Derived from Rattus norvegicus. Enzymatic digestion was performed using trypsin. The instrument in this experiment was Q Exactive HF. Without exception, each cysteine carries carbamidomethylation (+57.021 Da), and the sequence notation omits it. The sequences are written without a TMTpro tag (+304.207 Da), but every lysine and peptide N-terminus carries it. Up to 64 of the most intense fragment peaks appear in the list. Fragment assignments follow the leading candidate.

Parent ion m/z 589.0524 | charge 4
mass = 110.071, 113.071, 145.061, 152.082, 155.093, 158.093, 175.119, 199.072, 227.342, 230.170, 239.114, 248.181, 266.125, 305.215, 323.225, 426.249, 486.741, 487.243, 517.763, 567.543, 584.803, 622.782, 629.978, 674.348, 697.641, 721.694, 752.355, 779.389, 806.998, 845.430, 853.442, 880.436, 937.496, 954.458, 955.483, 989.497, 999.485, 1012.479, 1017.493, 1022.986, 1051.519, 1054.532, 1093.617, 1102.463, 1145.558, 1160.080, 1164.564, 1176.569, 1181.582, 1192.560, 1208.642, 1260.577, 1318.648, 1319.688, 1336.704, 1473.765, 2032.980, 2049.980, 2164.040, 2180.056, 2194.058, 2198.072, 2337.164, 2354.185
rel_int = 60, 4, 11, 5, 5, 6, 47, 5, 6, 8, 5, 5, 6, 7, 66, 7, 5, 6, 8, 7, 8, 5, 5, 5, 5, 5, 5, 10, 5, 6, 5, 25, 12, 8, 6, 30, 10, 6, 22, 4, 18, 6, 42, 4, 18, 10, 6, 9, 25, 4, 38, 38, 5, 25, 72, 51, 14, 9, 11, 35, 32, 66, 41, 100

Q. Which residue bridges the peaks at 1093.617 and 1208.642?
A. The residue mass of aspartate (D) is 115.027, which matches the gap of 115.025.

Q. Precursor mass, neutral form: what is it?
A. 2352.180 Da. Working: subtract the proton mass 1.00728 from the m/z, then multiply by 4.

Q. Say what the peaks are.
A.
mz,ion
1336.704,y(8)
110.071,immonium H
1473.765,y(9)
175.119,y(1)
1093.617,y(6)
1208.642,y(7)
1260.577,b(9)
989.497,a(7)
880.436,b(6)
1319.688,y(8)-NH3
1017.493,b(7)
1145.558,b(8)
999.485,b(7)-H2O
779.389,b(5)
426.249,y(4)++
305.215,intact tag
266.125,internal-HQ
158.093,y(1)-NH3
239.114,internal-TH

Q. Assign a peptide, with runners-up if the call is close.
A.
- SGESNTHQDIEEKDR	0.99

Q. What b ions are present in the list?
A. b5, b6, b7, b8 and b9.

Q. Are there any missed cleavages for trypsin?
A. 1, namely after K13.